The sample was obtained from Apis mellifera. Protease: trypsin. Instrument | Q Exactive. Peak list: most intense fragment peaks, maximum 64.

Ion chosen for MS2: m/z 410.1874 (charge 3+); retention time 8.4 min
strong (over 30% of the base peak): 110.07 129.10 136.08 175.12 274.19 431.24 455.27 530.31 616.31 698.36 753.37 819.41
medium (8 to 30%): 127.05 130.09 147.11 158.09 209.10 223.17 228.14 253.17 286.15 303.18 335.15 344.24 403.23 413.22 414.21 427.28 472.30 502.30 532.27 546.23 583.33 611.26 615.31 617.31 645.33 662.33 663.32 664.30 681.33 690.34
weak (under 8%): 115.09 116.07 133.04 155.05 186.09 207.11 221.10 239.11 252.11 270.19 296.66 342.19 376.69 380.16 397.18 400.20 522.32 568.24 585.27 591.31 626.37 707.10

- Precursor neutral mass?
  The calculation (m/z − 1.00728) × 3 returns 1227.540 Da.

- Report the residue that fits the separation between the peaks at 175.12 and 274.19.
  Taking the difference yields 99.07, in agreement with valine (V), residue mass 99.07.

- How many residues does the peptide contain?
  12 residues in total.

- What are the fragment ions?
    175.12 y(1)
  274.19 y(2)
  403.23 y(3)
  502.30 y(4)
  662.33 y(5)
  400.20 y(6)^2
  158.09 y(1)-NH3
  155.05 b(2)-NH3
  252.11 internal-GGH
  110.07 immonium H
  133.04 immonium C(cam)

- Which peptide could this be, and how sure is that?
  #1 GNSGGGHC(cam)VEVR | 0.99

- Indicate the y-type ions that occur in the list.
  y1, y2, y3, y4, y5 and y6.

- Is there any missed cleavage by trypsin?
  No.